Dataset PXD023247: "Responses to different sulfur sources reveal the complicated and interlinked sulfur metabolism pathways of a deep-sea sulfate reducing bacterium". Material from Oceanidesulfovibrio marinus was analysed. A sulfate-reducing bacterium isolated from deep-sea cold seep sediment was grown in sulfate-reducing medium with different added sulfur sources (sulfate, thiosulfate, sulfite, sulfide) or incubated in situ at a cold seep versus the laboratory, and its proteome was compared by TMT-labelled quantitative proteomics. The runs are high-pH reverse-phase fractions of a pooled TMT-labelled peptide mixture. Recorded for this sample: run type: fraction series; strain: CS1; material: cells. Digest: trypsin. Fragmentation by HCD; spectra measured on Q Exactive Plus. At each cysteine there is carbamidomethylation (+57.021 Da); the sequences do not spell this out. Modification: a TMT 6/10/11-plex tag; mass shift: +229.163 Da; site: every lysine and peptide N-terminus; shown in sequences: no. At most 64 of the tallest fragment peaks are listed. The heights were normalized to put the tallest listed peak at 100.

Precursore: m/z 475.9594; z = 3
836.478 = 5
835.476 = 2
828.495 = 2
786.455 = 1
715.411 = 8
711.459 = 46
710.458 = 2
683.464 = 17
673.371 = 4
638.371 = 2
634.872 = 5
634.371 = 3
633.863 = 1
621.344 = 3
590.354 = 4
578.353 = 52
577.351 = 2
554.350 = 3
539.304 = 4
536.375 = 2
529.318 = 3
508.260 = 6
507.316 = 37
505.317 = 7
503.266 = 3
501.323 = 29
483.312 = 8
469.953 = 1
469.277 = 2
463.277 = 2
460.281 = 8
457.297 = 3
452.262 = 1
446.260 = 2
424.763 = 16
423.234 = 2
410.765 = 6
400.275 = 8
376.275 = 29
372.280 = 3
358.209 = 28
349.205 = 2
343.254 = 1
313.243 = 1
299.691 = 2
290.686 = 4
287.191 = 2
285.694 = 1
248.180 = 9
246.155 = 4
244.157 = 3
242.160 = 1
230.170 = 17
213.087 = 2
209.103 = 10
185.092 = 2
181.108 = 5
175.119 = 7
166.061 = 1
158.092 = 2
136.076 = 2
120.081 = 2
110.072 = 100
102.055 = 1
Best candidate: GITPLHAMK
Confidence: confident, 99%
Not ruled out: -
PTMs: only the fixed ones | Error: -1.1 ppm | Matched intensity: 77% | Bonds covered: 8 of 8 | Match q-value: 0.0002 | Neutral mass: 1424.856 Da
Interpreted peaks: 110.072 [H immonium] | 578.353 [y3] | 711.459 [b5] | 507.316 [y2] | 501.323 [b3] | 376.275 [y1] | 358.209 [y4(2+)] | 230.170 [whole tag] | 683.464 [a5] | 424.763 [b6(2+)] | 209.103 [internal-HA] | 715.411 [y4] | 460.281 [b7(2+)] | 400.275 [b2] | 483.312 [b3-H2O] | 181.108 [internal-HA-CO] | 372.280 [a2] | 463.277 [y6(2+)] | 287.191 [b1] | 828.495 [y5] | 469.953 [precursor-H2O(3+)]